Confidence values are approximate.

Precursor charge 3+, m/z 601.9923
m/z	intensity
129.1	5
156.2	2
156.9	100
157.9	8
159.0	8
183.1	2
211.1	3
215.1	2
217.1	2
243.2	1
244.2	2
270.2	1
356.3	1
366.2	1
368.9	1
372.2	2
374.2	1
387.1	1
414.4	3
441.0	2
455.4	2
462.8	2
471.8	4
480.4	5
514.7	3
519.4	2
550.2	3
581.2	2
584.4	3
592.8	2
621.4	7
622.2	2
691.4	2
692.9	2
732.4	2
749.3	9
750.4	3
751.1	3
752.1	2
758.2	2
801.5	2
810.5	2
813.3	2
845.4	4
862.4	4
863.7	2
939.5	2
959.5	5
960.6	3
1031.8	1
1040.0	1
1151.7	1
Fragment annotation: 550.2 y4; 621.4 y5; 749.3 y6; 862.4 y7; 959.5 y8; 480.4 y8^2+; 374.2 b3; 845.4 b7; 156.9 y1-H2O; 732.4 y6-NH3; 215.1 a2; 622.2 y5 13C; 750.4 y6 13C; 960.6 y8 13C
Best match: KNMKELTPLQAMMLR
Estimated confidence: 99%
PTMs: none; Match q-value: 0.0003; Protein's organism: Mus musculus; Observed mass: 1802.955 Da

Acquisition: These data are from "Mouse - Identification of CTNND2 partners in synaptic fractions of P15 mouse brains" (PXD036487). The biological material was derived from Mus musculus. Brain subcellular fractionation gave CHAPS-solubilised synaptic membranes; co-IP used anti-CTNND2 or IgG cross-linked to protein G magnetic beads; on-bead trypsin/LysC digestion; C18 StageTip desalting; LC-MS/MS on an Orbitrap Fusion. The sample: strain: Swiss; material: brain synaptic membrane fraction; time: postnatal day 15. Digestion protease: trypsin. Which instrument and fragmentation? Orbitrap Fusion and HCD. Fragment tolerance: 0.5 m/z.